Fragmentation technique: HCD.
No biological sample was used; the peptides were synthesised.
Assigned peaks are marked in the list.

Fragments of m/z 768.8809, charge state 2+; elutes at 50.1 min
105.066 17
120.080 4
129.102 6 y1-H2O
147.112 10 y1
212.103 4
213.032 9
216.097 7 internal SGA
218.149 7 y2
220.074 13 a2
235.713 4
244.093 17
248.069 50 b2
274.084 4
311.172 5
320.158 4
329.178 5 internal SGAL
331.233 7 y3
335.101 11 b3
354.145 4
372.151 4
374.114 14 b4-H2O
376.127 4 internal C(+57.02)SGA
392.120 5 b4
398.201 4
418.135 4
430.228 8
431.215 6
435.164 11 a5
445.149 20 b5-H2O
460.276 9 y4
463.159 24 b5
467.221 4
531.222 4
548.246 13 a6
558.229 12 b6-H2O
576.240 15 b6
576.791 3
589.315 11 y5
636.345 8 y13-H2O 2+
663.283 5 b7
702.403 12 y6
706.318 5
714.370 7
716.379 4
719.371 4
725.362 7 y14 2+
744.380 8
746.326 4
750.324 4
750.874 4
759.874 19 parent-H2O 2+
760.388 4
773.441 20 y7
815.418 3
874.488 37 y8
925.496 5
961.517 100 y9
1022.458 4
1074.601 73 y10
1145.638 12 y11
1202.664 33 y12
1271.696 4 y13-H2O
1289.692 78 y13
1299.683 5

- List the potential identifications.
  SC(+57.02)SGALSTALEELAK
Estimated confidence: confident, 99%
Not ruled out: none found

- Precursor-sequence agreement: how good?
  m/z (calc) = 768.8823; error = -1.9 ppm.